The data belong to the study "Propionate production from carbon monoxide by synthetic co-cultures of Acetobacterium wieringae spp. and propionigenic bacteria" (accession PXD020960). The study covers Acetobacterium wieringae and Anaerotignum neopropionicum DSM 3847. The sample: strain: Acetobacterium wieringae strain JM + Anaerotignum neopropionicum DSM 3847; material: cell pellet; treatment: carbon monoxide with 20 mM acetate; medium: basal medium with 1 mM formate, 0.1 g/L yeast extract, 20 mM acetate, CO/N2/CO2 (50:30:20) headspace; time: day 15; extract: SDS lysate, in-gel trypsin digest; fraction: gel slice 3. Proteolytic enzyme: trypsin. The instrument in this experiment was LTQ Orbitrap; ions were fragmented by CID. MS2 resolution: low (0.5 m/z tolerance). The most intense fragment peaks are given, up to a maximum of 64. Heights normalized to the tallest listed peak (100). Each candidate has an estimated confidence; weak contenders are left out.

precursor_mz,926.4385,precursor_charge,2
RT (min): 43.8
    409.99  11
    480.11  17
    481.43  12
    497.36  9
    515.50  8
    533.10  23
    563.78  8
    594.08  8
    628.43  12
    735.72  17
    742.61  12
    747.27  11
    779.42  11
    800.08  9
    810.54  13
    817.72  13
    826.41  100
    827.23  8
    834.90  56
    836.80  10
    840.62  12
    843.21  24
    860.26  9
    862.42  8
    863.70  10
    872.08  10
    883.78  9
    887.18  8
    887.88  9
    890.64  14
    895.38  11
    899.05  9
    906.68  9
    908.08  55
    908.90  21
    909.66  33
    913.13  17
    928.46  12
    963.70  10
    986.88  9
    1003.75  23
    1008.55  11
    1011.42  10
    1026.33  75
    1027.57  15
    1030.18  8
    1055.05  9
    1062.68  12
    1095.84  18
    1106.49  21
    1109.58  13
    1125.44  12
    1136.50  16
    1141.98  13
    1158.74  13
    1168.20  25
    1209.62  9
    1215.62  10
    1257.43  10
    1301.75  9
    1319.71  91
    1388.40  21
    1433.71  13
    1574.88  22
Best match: ATAC(cam)EPPVLC(cam)GTATGSLF, probability 50%; else anything else, probability 50%
Annotation: 533.10 (b5), 826.41 (b8), 827.23 (b8+i), 895.38 (y9-H2O), 913.13 (y9), 1026.33 (y10), 1125.44 (y11), 1257.43 (b12), 1319.71 (y13)